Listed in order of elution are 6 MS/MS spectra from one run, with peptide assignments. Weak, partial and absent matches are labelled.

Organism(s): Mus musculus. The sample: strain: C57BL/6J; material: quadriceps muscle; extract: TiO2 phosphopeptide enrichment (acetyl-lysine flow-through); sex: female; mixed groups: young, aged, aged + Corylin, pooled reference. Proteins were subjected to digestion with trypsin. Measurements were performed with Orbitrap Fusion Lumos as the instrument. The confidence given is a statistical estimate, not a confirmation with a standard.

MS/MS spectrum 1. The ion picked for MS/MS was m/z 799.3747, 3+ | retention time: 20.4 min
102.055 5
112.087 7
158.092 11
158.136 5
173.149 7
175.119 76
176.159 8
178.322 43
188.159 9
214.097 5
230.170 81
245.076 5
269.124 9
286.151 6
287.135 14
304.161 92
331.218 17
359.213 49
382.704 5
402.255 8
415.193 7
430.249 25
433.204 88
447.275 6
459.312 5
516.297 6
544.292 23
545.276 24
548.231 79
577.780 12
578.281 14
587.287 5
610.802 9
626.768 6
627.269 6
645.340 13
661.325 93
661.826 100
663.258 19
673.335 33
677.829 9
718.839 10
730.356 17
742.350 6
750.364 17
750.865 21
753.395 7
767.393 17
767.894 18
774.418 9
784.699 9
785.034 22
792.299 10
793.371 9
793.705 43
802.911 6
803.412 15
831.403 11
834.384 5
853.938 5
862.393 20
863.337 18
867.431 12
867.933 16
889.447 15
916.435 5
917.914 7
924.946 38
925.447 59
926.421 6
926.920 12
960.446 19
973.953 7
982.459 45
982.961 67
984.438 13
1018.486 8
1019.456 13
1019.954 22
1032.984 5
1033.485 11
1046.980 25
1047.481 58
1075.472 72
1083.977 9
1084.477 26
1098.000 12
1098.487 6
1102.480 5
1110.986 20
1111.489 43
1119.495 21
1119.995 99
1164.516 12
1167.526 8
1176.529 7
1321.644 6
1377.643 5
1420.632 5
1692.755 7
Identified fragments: 175.119 (y1 +R), 304.161 (y2 +E), 433.204 (y3 +E), 548.231 (y4 +D), 663.258 (y5 +D), 792.299 (y6 +E), 863.337 (y7 +A), 610.802 (y8^2 +K(+229.16)), 1321.644 (y9 +T), 661.325 (y9^2), 718.839 (y10^2 +D), 862.393 (y13^2 +GTE), 926.421 (y14^2 +Q), 1019.456 (y16^2 +AN(+0.98)), 359.213 (b1 +(+229.16)-E), 430.249 (b2 +A), 545.276 (b3 +N(+0.98)), 673.335 (b4 +Q), 730.356 (b5 +G), 831.403 (b6 +T), 960.446 (b7 +E), 1075.472 (b8 +D), 1176.529 (b9 +T), 767.393 (b10^2 +K(+229.16)), 802.911 (b11^2 +A), 867.431 (b12^2 +E), 924.946 (b13^2 +D), 982.459 (b14^2 +D), 1046.980 (b15^2 +E), 158.092 (y1-17), 286.151 (y2-18), 287.135 (y2-17), 415.193 (y3-18), 917.914 (y14-17^2), 916.435 (b13-17^2), 973.953 (b14-17^2), 331.218 (a1), 402.255 (a2), 645.340 (a4), 803.412 (a6), 1047.481 (a8), 793.371 (precursor-18^3), 793.705 (precursor-17^3), 245.076 (internal ED), 459.312 (internal TK(+229.16)), 102.055 (imm E), 112.087 (imm R-17), 230.170 (whole tag), 661.826 (y9^2+i), 767.894 (b10^2+i), 867.933 (b12^2+i), 925.447 (b13^2+i), 926.920 (y14^2+i), 982.961 (b14^2+i), 1019.954 (y16^2+i)
Call: (+229.16)-EAN(+0.98)QGTEDTK(+229.16)AEDDEER
Estimated confidence: 0.60
Next best: (+229.16)-EANQ(+0.98)GTEDTK(+229.16)AEDDEER 0.40
The peaks do not settle the modification site.

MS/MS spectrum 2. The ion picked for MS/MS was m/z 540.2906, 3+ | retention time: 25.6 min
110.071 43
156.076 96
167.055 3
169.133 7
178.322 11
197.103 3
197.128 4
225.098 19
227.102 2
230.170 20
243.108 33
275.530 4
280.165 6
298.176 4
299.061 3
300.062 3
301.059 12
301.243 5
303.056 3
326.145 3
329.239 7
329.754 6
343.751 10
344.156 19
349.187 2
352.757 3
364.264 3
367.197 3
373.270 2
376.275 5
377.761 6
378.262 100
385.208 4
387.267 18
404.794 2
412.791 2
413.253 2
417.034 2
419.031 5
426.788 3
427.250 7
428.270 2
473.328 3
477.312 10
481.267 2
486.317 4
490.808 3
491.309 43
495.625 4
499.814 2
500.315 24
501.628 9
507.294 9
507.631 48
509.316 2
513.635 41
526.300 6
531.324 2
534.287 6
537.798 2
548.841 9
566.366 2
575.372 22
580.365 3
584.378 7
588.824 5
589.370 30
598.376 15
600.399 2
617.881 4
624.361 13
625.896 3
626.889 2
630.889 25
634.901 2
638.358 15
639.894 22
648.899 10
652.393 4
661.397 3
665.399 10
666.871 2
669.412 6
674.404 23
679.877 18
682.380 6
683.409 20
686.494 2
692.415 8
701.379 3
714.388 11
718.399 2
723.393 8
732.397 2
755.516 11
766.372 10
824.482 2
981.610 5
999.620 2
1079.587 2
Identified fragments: 156.076 (y1 +H), 243.108 (y2 +S), 344.156 (y3 +T), 766.372 (y7), 329.239 (b1 +(+229.16)-V), 686.494 (b2 +K(+229.16)), 343.751 (b2^2), 427.250 (b3^2 +S(+79.97)), 1079.587 (b5 +PE), 588.824 (b6^2 +P), 638.358 (b7^2 +V), 732.397 (b9^2 +TS), 225.098 (y2-18), 326.145 (y3-18), 755.516 (b3-98), 378.262 (b3-98^2), 426.788 (b4-98^2), 981.610 (b5-98), 491.309 (b5-98^2), 589.370 (b7-98^2), 639.894 (b8-98^2), 679.877 (b8-18^2), 683.409 (b9-98^2), 723.393 (b9-18^2), 301.243 (a1), 507.631 (precursor-98^3), 534.287 (precursor-18^3), 169.133 (internal PV-28), 197.128 (internal PV), 227.102 (internal PE), 280.165 (internal PVT-18), 298.176 (internal PVT), 385.208 (internal PVTS), 110.071 (imm H), 230.170 (whole tag)
Call: (+229.16)-VK(+229.16)S(+79.97)PEPVTSH
Estimated confidence: 0.99

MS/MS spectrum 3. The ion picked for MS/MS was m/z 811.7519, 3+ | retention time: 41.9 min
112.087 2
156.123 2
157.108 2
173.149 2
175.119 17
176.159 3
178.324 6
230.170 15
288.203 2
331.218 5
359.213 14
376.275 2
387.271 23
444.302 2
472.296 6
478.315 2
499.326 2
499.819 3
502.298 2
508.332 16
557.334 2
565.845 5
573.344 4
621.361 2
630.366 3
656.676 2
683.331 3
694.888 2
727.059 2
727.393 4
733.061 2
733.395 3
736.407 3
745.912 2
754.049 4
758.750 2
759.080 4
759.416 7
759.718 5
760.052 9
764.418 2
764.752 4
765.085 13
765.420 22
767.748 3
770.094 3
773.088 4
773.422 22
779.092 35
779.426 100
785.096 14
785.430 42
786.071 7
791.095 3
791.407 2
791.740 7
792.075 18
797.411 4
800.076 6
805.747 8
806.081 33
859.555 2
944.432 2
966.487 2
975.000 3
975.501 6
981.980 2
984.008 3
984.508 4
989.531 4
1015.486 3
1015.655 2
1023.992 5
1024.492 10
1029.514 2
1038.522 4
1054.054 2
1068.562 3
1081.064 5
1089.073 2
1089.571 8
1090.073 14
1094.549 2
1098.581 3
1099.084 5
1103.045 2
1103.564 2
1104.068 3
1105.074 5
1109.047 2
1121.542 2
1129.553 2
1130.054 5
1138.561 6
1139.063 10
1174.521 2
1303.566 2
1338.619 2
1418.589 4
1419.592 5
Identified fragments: 175.119 (y1 +R), 288.203 (y2 +L), 387.271 (y3 +V), 502.298 (y4 +N(+0.98)), 859.555 (y5 +K(+229.16)), 1015.655 (y6 +R), 508.332 (y6^2), 565.845 (y7^2 +D), 630.366 (y8^2 +E), 694.888 (y9^2 +E), 359.213 (b1 +(+229.16)-E), 472.296 (b2 +L), 573.344 (b3 +T), 736.407 (b4 +Y), 1174.521 (b7 +QT(+79.97)E), 1303.566 (b8 +E), 1418.589 (b9 +D), 966.487 (b11^2 +RK(+229.16)), 1023.992 (b12^2 +N(+0.98)), 157.108 (y1-18), 499.819 (y6-17^2), 557.334 (y7-17^2), 621.361 (y8-18^2), 1029.514 (y14-17^2), 975.000 (b12-98^2), 1015.486 (b12-17^2), 331.218 (a1), 444.302 (a2), 779.092 (precursor-98^3), 805.747 (precursor-18^3), 806.081 (precursor-17^3), 112.087 (imm R-17), 230.170 (whole tag), 975.501 (b12-98^2+i), 1024.492 (b12^2+i), 1419.592 (b9+i)
Call: (+229.16)-ELTYQT(+79.97)EEDRK(+229.16)N(+0.98)VLR
Estimated confidence: 0.90

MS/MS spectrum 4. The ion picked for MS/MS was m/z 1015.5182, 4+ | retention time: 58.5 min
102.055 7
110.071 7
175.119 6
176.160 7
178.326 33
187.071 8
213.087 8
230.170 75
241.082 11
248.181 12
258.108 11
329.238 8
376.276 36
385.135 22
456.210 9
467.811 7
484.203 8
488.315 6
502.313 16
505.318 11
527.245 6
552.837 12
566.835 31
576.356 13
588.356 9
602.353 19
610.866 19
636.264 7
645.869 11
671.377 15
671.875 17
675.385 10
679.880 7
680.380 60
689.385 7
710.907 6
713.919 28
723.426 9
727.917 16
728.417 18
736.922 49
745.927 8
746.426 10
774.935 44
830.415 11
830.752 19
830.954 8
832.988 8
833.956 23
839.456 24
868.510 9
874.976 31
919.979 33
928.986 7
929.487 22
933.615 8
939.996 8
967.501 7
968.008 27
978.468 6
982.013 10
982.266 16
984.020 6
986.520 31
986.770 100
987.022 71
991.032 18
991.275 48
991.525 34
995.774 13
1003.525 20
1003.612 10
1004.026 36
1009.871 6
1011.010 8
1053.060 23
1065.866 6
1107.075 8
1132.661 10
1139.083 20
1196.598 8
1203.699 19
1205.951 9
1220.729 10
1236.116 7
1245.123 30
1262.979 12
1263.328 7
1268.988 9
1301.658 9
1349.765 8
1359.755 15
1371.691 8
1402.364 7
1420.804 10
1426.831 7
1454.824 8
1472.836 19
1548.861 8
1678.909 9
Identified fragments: 376.276 (y1 +K(+229.16)), 505.318 (y2 +E), 576.356 (y3 +A), 933.615 (y4 +K(+229.16)), 1220.729 (y7 +GTE), 610.866 (y7^2), 1349.765 (y8 +E), 675.385 (y8^2), 1420.804 (y9 +A), 710.907 (y9^2), 746.426 (y10^2 +A), 1548.861 (y11 +G), 774.935 (y11^2), 839.456 (y12^2 +E), 874.976 (y13^2 +A), 968.008 (y15^2 +GE), 1003.525 (y16^2 +A), 1053.060 (y17^2 +V), 1139.083 (y19^2 +GD), 1196.598 (y20^2 +N(+0.98)), 1245.123 (y21^2 +P), 830.415 (y21^3), 1301.658 (y22^2 +L), 329.238 (b1 +(+229.16)-V), 1003.612 (b5), 502.313 (b5^2), 1132.661 (b6 +E), 566.835 (b6^2), 1203.699 (b7 +A), 602.353 (b7^2), 645.869 (b8^2 +S), 1236.116 (y21-18^2), 1359.755 (b9-98), 680.380 (b9-98^2), 1472.836 (b10-98), 736.922 (b10-98^2), 928.986 (b14-98^2), 1107.075 (b18-98^2), 991.032 (precursor-98^4), 1011.010 (precursor-18^4), 187.071 (internal GE), 213.087 (internal PN(+0.98)), 258.108 (internal AGE), 385.135 (internal PN(+0.98)GD), 484.203 (internal PN(+0.98)GDV), 588.356 (internal TEK(+229.16)), 102.055 (imm E), 230.170 (whole tag), 830.752 (y21^3+i), 991.275 (precursor-98^4+i), 991.525 (precursor-98^4+2i), 1004.026 (y16^2+i)
Call: (+229.16)-VTK(+229.16)SEEASS(+79.97)LPN(+0.98)GDVAGEAEGAAEGTEK(+229.16)AEK(+229.16)
Estimated confidence: 0.90

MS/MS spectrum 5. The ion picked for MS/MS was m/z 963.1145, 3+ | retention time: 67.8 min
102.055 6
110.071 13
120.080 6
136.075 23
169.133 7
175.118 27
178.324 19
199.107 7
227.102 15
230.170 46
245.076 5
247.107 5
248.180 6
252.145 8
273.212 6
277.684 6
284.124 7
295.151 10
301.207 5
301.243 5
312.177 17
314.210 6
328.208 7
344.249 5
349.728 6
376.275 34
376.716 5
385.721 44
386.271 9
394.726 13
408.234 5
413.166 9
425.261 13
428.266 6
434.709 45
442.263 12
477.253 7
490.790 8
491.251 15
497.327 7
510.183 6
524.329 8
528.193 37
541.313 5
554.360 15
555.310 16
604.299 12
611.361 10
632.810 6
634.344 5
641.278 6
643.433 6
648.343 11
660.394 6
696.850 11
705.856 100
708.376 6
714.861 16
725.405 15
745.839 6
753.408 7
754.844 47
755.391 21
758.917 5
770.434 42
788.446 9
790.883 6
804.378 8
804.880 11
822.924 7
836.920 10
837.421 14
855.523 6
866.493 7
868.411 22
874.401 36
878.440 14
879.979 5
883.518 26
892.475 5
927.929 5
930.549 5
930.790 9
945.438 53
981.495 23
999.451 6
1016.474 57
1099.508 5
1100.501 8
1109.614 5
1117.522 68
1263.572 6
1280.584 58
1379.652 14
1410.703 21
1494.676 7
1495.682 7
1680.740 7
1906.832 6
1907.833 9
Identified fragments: 175.118 (y1 +R), 312.177 (y2 +H), 425.261 (y3 +I), 524.329 (y4 +V), 611.361 (y5 +S), 725.405 (y6 +N), 874.401 (y7 +C(+45.99)), 945.438 (y8 +A), 1016.474 (y9 +A), 1117.522 (y10 +T), 1280.584 (y11 +Y), 1379.652 (y12 +V), 1494.676 (y13 +D), 1680.740 (y15 +GQ(+0.98)), 1906.832 (y17 +PE), 386.271 (b1 +(+229.16)-R), 868.411 (b5), 434.709 (b5^2), 981.495 (b6 +L), 491.251 (b6^2), 604.299 (b8^2 +PE), 632.810 (b9^2 +G), 754.844 (b11^2 +Q(+0.98)D), 804.378 (b12^2 +V), 295.151 (y2-17), 408.234 (y3-17), 708.376 (y6-17), 999.451 (y9-17), 1099.508 (y10-18), 1100.501 (y10-17), 554.360 (b3-98), 277.684 (b3-98^2), 328.208 (b4-98^2), 770.434 (b5-98), 385.721 (b5-98^2), 883.518 (b6-98), 442.263 (b6-98^2), 490.790 (b7-98^2), 1109.614 (b8-98), 555.310 (b8-98^2), 648.343 (b10-98^2), 1410.703 (b11-98), 705.856 (b11-98^2), 745.839 (b11-18^2), 755.391 (b12-98^2), 836.920 (b13-98^2), 927.929 (b14-17^2), 199.107 (internal PE-28), 227.102 (internal PE), 245.076 (internal Q(+0.98)D), 284.124 (internal PEG), 413.166 (internal PEGQ(+0.98)), 528.193 (internal PEGQ(+0.98)D), 102.055 (imm E), 110.071 (imm H), 136.075 (imm Y), 230.170 (whole tag), 804.880 (b12^2+i), 837.421 (b13-98^2+i), 1495.682 (y13+i), 1907.833 (y17+i)
Call: (+229.16)-RVS(+79.97)TDLPEGQ(+0.98)DVYTAAC(+45.99)NSVIHR
Estimated confidence: 0.90

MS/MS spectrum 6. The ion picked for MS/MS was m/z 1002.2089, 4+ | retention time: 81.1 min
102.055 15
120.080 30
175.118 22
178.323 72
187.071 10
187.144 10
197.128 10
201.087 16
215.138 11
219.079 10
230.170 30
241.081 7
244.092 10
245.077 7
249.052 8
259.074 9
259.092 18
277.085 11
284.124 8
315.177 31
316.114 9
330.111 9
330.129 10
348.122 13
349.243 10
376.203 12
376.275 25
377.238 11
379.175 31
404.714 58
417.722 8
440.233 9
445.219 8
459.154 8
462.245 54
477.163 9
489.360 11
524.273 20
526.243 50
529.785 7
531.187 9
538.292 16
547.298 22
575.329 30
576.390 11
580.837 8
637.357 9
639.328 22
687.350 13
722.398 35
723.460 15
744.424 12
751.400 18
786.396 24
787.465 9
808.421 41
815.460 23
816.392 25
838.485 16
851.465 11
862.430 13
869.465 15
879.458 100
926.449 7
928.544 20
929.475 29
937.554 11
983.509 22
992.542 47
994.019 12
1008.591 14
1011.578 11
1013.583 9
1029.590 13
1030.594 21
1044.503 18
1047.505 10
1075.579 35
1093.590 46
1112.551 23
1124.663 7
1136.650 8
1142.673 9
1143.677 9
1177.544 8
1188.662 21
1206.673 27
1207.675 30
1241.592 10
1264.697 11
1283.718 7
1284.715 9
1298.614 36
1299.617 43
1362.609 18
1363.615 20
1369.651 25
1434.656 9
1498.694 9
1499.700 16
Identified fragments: 175.118 (y1 +R), 377.238 (b1 +(+229.16)-F), 524.273 (b2 +M(+15.99)), 637.357 (b3 +L), 751.400 (b4 +N), 808.421 (b5 +G), 879.458 (b6 +A), 992.542 (b7 +L), 1093.590 (b8 +T), 1206.673 (b9 +I), 744.424 (b5-64), 815.460 (b6-64), 862.430 (b6-17), 928.544 (b7-64), 1029.590 (b8-64), 1075.579 (b8-18), 1142.673 (b9-64), 1188.662 (b9-18), 349.243 (a1), 851.465 (a6), 244.092 (internal DGA), 316.114 (internal GEE), 330.129 (internal AEE), 102.055 (imm E), 120.080 (imm F), 230.170 (whole tag), 1030.594 (b8-64+i), 1143.677 (b9-64+i), 1207.675 (b9+i)
Call: (+229.16)-FM(+15.99)LNGALTIGT(+79.97)MDGANVEMAEEAGEENLFIFGMR selected as M+2
Estimated confidence: 0.65
Next best: (+229.16)-FM(+15.99)LNGALTIGT(+79.97)MDGAN(+0.98)VEMAEEAGEENLFIFGMR selected as M+1 0.15; (+229.16)-FM(+15.99)LNGALTIGT(+79.97)MDGANVEMAEEAGEEN(+0.98)LFIFGMR selected as M+1 0.10
A deamidated peptide is hard to tell from a heavier isotope of the unmodified one.